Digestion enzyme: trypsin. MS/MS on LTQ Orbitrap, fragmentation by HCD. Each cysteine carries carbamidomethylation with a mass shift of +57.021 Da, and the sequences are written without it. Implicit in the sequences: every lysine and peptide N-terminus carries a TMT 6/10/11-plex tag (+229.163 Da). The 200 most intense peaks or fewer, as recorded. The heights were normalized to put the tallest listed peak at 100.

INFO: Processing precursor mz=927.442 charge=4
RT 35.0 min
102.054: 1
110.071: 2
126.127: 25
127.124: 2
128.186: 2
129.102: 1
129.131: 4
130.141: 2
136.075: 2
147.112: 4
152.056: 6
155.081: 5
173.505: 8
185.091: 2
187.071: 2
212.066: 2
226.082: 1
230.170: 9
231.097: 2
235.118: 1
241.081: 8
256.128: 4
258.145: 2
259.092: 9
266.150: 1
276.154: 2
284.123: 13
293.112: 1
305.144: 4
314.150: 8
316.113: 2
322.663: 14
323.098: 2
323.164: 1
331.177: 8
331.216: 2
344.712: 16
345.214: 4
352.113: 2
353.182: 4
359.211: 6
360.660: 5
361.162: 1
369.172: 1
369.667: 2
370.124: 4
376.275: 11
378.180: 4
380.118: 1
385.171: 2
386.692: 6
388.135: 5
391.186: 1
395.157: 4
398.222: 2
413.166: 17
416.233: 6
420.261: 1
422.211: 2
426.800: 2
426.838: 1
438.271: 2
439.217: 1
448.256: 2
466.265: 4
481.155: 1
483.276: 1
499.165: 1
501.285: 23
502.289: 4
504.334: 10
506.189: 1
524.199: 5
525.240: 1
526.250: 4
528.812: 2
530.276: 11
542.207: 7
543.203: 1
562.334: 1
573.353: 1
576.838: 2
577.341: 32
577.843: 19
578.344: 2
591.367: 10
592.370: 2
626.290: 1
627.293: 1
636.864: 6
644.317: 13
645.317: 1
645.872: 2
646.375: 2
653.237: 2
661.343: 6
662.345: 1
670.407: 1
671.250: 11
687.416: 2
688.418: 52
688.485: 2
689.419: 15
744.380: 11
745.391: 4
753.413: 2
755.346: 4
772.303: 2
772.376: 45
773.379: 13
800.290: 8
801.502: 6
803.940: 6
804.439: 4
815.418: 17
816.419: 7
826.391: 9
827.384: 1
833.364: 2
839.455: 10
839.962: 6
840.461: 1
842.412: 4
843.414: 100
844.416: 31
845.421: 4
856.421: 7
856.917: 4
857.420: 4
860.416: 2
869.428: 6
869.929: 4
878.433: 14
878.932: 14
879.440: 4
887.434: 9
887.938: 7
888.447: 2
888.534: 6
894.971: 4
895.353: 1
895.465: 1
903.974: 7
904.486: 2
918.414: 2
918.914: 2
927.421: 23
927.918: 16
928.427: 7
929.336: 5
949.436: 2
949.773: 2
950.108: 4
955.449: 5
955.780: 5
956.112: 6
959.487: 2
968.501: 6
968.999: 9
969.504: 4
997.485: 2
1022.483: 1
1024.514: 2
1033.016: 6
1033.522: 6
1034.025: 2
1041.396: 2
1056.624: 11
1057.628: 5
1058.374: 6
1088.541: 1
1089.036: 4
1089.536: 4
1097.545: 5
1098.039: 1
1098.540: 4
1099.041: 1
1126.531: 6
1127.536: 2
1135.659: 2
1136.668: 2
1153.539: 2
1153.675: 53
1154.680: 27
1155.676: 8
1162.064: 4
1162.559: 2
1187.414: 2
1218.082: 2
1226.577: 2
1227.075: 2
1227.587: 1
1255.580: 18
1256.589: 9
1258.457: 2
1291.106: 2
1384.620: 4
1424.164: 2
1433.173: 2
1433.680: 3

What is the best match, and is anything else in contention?
#1 EGNNQAPGEEEEEEEEATNTHPPASLPSQK, very high, 99%

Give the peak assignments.
102.054	Imm-E
110.071	Imm-H
126.127	reporter ion
127.124	reporter ion
129.131	reporter ion
130.141	reporter ion
155.081	int. PG
185.091	int. PS
187.071	int. GE
230.170	cleaved tag
231.097	int. EE-CO
235.118	int. HP
241.081	int. EE-H2O
256.128	int. PAS
259.092	int. EE
266.150	int. PPA
284.123	int. PGE
316.113	int. GEE
331.216	a1
344.712	y4++
345.214	y4++ 13C
353.182	int. PPAS
359.211	b1
370.124	int. EEE-H2O
376.275	y1
388.135	int. EEE
398.222	b2-H2O
413.166	int. PGEE
416.233	b2
466.265	int. PPASL
504.334	y2
528.812	y8++
530.276	b3
542.207	int. PGEEE
573.353	y3-H2O
577.341	y9++
577.843	y9++ 13C
578.344	y9++ 13C2
591.367	y3
592.370	y3 13C
627.293	b4-NH3
636.864	y10-H2O++
644.317	b4
645.317	b4 13C
645.872	y10++
646.375	y10++ 13C
670.407	y4-H2O
671.250	int. PGEEEE
688.418	y4
689.419	y4 13C
744.380	a5
745.391	a5 13C
753.413	y12++
755.346	b5-NH3
772.376	b5
773.379	b5 13C
801.502	y5
803.940	y13++
804.439	y13++ 13C
815.418	a6
816.419	a6 13C
826.391	b6-NH3
839.455	y14++
839.962	y14++ 13C
840.461	y14++ 13C2
843.414	b6
844.416	b6 13C
845.421	b6 13C2
888.534	y6
894.971	y15-H2O++
895.465	y15-H2O++ 13C
903.974	y15++
955.449	y24+++
955.780	y24+++ 13C
956.112	y24+++ 13C2
959.487	y16-H2O++
968.501	y16++
968.999	y16++ 13C
969.504	y16++ 13C2
997.485	b8
1024.514	y17-NH3++
1033.016	y17++
1033.522	y17++ 13C
1034.025	y17++ 13C2
1056.624	y8
1057.628	y8 13C
1088.541	y18-H2O++
1089.036	y18-NH3++
1089.536	y18-NH3++ 13C
1097.545	y18++
1098.039	y18++ 13C
1098.540	a9
1126.531	b9
1127.536	b9 13C
1135.659	y9-H2O
1136.668	y9-H2O 13C
1153.675	y9
1154.680	y9 13C
1155.676	y9 13C2
1162.064	y19++
1162.559	y19++ 13C
1218.082	y20-NH3++
1226.577	y20++
1227.075	y20++ 13C
1227.587	y20++ 13C2
1255.580	b10
1256.589	b10 13C
1291.106	y21++
1384.620	b11